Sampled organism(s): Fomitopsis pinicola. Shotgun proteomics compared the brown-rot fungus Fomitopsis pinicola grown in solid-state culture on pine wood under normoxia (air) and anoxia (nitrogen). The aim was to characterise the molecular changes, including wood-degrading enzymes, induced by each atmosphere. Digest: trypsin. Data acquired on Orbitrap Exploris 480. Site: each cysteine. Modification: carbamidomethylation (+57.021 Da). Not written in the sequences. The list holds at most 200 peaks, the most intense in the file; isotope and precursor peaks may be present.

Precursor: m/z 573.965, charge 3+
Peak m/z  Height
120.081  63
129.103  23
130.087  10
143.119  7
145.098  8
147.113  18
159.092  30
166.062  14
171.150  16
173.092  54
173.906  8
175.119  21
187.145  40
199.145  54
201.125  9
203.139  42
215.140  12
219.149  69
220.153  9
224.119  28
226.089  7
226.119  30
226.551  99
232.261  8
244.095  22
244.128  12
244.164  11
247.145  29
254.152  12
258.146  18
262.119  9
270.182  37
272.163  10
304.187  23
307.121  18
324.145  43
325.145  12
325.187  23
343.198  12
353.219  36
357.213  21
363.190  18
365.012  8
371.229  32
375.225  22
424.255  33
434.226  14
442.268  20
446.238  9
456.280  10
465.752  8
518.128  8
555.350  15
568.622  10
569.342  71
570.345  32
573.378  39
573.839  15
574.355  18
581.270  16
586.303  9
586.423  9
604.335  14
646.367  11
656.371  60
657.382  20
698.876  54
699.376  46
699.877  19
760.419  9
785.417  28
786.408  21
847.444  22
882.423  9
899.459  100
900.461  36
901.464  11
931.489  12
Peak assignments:
147.113 → y_1 +K
363.190 → y_3 +SE
434.226 → y_4 +A
604.335 → y_6 +AV
698.876 → y_13^2
324.145 → b_2 +WH
129.103 → y_1-18
130.087 → y_1-17
258.146 → y_2-18
173.092 → y_3-18^2
343.198 → y_7-18^2
159.092 → imm W
325.145 → b_2+i
699.376 → y_13^2+i
699.877 → y_13^2+2i
Best hit: WHPRDPDLVAVASEK 90%
Modified residues: none
Molecular formula: C77H118N22O23
Intensity explained: 20%
Cleavages seen: 5 of 14
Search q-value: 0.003
Source protein: Enhancer of mRNA-decapping protein 4 WD40 repeat region domain-containing protein (FOMPIDRAFT_1026825, S8ESN7)
Order not fixed by the main ion series: W1-H2, P3-V9, A10-V11, S13-E14
Probable second peptide in the scan: VFNESPISPR/2 at m/z 573.30, with y_1 175.119, b_2 247.145, y_5 569.342, y_6 656.371, y_7 785.417, y_8 899.459